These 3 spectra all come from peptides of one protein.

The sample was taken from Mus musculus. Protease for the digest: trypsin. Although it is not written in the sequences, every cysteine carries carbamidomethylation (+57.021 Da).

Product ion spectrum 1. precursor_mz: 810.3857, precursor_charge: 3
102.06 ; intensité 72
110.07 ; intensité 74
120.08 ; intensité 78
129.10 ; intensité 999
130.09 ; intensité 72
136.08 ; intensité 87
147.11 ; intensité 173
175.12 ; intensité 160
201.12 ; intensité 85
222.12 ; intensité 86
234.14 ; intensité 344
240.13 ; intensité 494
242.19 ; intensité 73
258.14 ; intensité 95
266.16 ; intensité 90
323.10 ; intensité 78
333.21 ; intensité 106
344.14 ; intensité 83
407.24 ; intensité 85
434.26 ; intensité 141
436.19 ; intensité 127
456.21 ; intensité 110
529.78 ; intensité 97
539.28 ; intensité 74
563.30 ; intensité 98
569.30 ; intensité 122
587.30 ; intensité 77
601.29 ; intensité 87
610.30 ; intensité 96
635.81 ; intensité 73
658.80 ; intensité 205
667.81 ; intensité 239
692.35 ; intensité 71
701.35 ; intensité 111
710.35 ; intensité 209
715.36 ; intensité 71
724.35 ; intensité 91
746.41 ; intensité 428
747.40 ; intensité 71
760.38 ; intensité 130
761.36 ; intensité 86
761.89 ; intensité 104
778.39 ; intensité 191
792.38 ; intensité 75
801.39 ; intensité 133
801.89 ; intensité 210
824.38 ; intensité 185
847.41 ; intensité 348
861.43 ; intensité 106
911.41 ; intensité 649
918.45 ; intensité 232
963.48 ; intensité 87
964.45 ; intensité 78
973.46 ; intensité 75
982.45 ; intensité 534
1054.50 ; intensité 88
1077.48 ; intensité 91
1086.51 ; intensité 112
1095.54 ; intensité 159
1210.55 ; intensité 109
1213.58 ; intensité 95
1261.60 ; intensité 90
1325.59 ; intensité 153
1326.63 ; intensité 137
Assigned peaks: y1 +K at 147.11, y2 +S at 234.14, y3 +V at 333.21, y4 +T at 434.26, y5 +E at 563.30, y7 +NM[+15.9949] at 824.38, y8 +S at 911.41, y8²⁺ at 456.21, y9 +A at 982.45, y10 +L at 1095.54, y11 +D at 1210.55, y12 +D at 1325.59, y19²⁺ at 1086.51, b2 +EK at 258.14, b5 +SEL at 587.30, b11²⁺ at 667.81, b12²⁺ +L at 724.35, y1-H2O at 129.10, y1-NH3 at 130.09, y7-CH4SO at 760.38, y8-CH4SO at 847.41, y9-CH4SO at 918.45, y12-CH4SO at 1261.60, y19-CH4SO²⁺ at 1054.50, b2-H2O at 240.13, b5-H2O at 569.30, b8-H2O at 973.46, b10-H2O²⁺ at 601.29, b11-H2O²⁺ at 658.80, a1 at 102.06, TV internal at 201.12, LK internal at 242.19, IDD internal at 344.14
ID: EKSELKM[+15.9949]EIDDLASNM[+15.9949]ETVSK
P(correct): 0.99

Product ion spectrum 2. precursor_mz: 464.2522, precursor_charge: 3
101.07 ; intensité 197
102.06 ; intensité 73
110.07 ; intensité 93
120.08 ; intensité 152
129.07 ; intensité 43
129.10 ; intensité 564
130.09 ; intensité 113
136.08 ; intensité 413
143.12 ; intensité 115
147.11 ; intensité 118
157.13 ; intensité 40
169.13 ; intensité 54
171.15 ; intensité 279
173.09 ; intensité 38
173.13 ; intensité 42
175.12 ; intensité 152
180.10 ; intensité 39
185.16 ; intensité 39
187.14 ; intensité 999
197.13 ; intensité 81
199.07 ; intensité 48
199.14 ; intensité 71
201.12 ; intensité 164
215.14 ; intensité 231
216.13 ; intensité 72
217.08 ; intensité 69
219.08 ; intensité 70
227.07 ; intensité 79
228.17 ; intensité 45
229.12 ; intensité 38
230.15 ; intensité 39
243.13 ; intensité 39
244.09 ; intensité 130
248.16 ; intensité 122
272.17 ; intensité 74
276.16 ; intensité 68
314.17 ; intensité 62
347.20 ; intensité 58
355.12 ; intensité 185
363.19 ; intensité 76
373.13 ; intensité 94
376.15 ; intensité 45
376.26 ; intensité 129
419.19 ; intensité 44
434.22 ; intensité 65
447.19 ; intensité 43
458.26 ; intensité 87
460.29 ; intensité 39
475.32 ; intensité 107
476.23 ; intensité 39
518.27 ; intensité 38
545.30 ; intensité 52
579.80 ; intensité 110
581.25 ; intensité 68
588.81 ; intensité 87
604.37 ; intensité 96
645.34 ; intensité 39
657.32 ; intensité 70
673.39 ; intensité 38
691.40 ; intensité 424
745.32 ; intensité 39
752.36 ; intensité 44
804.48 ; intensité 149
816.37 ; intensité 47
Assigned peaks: y1 +K at 147.11, y2 +T at 248.16, y3 +K at 376.26, y4 +V at 475.32, y5 +E at 604.37, y6 +S at 691.40, y7 +L at 804.48, y10²⁺ +EDQ at 588.81, b2 +TL at 215.14, y1-H2O at 129.10, y1-NH3 at 130.09, y2-H2O at 230.15, y6-H2O at 673.39, y8-NH3²⁺ at 458.26, y10-H2O²⁺ at 579.80, b2-H2O at 197.13, a2 at 187.14, LS-CO internal at 173.13, SE-H2O internal at 199.07, LS internal at 201.12, SE internal at 217.08, VK internal at 228.17, EV internal at 229.12, LE internal at 243.13, DQ internal at 244.09, EDQ-H2O internal at 355.12, EDQ internal at 373.13, immonium Q at 101.07, immonium E at 102.06
ID: TLEDQLSEVKTK
P(correct): 0.99

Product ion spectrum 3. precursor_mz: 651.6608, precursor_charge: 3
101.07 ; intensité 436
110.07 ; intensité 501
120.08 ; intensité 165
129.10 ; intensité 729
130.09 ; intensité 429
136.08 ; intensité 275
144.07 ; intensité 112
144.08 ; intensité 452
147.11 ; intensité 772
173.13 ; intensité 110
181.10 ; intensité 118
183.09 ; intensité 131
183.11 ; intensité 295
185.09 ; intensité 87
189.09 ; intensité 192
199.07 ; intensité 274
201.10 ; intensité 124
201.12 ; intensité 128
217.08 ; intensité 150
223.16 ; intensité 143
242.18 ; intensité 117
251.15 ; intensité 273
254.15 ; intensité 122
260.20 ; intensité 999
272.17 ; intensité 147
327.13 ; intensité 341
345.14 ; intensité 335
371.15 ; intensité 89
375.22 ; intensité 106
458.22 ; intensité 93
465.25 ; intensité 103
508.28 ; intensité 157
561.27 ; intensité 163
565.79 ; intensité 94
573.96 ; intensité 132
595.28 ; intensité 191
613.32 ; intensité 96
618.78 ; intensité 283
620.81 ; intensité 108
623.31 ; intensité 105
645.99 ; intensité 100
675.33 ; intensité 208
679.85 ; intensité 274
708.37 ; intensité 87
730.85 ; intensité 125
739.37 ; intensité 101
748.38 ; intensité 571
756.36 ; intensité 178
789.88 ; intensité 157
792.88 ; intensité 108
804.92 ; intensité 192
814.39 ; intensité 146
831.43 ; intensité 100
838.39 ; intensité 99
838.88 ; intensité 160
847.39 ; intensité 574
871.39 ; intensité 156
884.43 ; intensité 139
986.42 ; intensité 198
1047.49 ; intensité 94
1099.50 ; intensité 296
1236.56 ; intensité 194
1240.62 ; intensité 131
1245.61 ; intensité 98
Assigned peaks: y1 +K at 147.11, y2 +L at 260.20, y3 +D at 375.22, y6 +GQD at 675.33, y7 +R at 831.43, y9²⁺ +AL at 508.28, y10²⁺ +D at 565.79, y11 +D at 1245.61, y11²⁺ at 623.31, y12²⁺ +L at 679.85, y13²⁺ +H at 748.38, y14²⁺ +L at 804.92, y16³⁺ +TQ at 613.32, b2 +DT at 217.08, b3 +Q at 345.14, b4 +L at 458.22, b5 +H at 595.28, b6 +L at 708.37, b14²⁺ at 789.88, b15²⁺ +D at 847.39, y1-H2O at 129.10, y1-NH3 at 130.09, y2-H2O at 242.18, b2-H2O at 199.07, b3-H2O at 327.13, b15-H2O²⁺ at 838.39, b15-NH3²⁺ at 838.88, a2 at 189.09, LH-CO internal at 223.16, LH internal at 251.15, immonium Q at 101.07, immonium H at 110.07
ID: DTQLHLDDALRGQDDLK
P(correct): 0.99

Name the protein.
Myosin-4 (Myh4, Q5SX39).